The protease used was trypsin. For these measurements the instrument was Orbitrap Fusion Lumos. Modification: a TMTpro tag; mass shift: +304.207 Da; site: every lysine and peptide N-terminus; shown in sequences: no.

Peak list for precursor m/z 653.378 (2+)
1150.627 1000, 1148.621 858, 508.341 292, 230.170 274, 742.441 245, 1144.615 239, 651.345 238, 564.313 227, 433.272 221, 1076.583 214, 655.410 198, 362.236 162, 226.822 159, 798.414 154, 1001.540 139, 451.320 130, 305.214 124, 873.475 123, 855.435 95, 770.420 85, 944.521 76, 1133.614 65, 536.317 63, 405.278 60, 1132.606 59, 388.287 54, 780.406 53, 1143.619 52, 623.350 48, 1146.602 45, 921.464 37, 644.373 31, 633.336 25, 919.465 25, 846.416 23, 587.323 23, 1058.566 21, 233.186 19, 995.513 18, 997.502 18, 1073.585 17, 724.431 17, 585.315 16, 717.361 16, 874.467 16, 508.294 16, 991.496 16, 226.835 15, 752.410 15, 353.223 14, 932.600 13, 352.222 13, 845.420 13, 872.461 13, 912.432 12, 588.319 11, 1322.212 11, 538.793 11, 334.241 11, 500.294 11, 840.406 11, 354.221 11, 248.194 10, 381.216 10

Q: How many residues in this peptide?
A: Number of residues: 7.

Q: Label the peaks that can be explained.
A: y1 451.320; y2 508.341; y3 655.410; y4 742.441; y5 873.475; y6 944.521; b1 362.236; b2 433.272; b3 564.313; b4 651.345; b5 798.414; b6 855.435; y4-H2O 724.431; b4-H2O 633.336; b5-H2O 780.406; a1 334.241; a2 405.278; a3 536.317; a4 623.350; a5 770.420; precursor-H2O++ 644.373; tag ion 305.214

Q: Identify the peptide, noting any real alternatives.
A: {"GAMSFGK": "very high"}

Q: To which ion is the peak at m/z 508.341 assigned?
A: The identity of the m/z 508.341 peak is y2: the last 2 residues (GK), charge 1+.

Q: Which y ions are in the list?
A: y1, y2, y3, y4, y5 and y6.

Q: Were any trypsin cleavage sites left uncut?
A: Missed sites: 0.